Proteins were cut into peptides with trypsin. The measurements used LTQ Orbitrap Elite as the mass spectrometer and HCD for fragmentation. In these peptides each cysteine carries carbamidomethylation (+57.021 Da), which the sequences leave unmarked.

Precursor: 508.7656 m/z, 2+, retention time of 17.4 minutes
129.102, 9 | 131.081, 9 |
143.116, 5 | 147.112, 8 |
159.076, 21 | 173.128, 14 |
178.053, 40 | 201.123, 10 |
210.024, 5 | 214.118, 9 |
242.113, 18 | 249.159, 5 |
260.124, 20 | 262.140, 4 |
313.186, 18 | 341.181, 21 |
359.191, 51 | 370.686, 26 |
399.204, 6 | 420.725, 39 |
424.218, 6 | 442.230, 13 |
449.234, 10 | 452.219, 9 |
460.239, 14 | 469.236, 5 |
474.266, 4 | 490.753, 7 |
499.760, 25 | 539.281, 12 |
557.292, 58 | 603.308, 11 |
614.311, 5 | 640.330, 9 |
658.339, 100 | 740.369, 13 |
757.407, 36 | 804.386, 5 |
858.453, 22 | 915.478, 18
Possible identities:
1) TGTVTPTPDK - 99%
Modifications: none | Molecular formula: C43H73N11O17 | Error: -1.9 ppm | Bonds covered: 9 of 9 | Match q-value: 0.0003 | Measured neutral mass: 1015.517 Da | Residues whose order the peaks leave open: none
Peak labels: y1-H2O (129.10) | a2 (131.08) | y1 (147.11) | b2 (159.08) | int(TV-CO) (173.13) | int(TV) (201.12) | b3-H2O (242.11) | b3 (260.12) | y2 (262.14) | b4-H2O (341.18) | b4 (359.19) | y8-H2O++ (420.73) | b5-H2O (442.23) | y9-H2O++ (449.23) | b5 (460.24) | prec-H2O++ (499.76) | b6-H2O (539.28) | b6 (557.29) | b7-H2O (640.33) | b7 (658.34) | y7 (757.41) | y8 (858.45) | y9 (915.48)